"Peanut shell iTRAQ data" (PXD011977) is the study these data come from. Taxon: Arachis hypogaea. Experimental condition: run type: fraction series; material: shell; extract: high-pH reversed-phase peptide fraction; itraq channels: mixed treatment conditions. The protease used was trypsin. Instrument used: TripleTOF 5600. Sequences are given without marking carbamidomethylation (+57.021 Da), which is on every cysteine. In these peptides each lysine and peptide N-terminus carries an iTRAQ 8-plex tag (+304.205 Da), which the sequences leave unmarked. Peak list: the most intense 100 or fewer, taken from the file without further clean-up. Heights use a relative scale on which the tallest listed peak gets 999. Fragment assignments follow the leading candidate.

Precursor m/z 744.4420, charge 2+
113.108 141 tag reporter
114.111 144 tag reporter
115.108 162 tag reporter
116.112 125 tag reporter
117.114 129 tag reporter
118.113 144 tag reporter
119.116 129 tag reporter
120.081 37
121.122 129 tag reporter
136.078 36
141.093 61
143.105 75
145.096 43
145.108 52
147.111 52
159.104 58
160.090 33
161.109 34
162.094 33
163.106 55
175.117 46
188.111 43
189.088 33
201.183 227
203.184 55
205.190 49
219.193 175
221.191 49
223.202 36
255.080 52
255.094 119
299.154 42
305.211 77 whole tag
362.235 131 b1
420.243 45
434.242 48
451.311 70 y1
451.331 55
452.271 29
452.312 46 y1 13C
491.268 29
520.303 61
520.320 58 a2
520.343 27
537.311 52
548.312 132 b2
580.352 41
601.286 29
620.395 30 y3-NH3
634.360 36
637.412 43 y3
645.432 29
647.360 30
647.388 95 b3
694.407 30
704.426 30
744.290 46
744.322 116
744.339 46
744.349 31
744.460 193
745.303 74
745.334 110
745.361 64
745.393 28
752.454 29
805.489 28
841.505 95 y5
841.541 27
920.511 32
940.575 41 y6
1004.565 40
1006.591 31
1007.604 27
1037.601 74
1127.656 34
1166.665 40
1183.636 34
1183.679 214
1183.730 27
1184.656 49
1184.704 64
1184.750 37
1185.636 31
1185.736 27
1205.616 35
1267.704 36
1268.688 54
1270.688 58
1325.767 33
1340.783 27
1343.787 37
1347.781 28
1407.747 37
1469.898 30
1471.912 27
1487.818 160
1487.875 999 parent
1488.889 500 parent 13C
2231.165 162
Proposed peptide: GWVGFSVK (prob. 0.90)
Formula: C57[13C]14H110N16[15N]2O16
Calculated mass: 1486.8758 Da
Precursor mass error: -4.2 ppm
Share of listed intensity explained: 44%
Backbone bonds with an ion: 5 of 7
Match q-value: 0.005